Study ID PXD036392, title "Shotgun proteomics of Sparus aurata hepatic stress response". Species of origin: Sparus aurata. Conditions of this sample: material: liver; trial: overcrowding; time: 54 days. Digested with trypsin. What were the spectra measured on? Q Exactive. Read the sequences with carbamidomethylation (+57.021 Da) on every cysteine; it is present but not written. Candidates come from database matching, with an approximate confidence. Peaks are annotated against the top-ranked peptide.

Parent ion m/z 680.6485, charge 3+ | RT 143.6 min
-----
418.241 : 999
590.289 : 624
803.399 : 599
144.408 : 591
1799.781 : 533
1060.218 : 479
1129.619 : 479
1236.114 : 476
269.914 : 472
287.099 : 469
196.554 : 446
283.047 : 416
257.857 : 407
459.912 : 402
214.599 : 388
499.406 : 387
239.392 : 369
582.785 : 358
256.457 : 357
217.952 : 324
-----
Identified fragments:
418.241: y4+
590.289: y6+
803.399: y9+
582.785: y12++
287.099: b3+
Peptide call: DGNLVDDFVFDGGVGDVGSR [good, 90%]
Modified residues: none
Molecular formula: C87H130N24O33
Precursor error: +0.2 ppm
Bonds covered: 5 of 19
Measured neutral mass: 2038.924 Da
Order taken from the database: D1-N3, L4-F8, V9-D11, G12-V14, G15-D16, V17-R20